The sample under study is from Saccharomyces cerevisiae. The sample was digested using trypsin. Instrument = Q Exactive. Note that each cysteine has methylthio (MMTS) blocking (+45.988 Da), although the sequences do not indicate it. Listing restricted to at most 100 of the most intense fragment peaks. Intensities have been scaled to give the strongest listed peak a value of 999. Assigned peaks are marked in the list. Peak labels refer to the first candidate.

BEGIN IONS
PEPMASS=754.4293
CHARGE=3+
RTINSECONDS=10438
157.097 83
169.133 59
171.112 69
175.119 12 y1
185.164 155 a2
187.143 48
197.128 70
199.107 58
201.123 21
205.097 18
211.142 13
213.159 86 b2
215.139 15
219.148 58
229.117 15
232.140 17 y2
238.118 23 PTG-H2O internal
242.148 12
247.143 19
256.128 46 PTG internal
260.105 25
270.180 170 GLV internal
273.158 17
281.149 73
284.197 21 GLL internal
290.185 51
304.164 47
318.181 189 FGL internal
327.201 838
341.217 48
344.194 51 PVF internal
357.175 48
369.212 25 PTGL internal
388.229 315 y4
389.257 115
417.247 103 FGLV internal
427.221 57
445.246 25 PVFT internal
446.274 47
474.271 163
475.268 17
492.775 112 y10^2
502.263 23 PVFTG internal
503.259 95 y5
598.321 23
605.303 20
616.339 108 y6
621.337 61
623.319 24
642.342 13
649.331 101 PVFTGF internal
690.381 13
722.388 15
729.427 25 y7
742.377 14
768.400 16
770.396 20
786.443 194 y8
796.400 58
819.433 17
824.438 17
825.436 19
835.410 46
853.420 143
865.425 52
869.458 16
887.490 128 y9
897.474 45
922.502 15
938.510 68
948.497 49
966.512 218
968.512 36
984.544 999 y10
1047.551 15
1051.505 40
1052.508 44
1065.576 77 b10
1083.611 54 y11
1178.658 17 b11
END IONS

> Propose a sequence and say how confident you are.
* IVPVFTGFFGLVPTGLLN[+0.9840]GVGR (99%)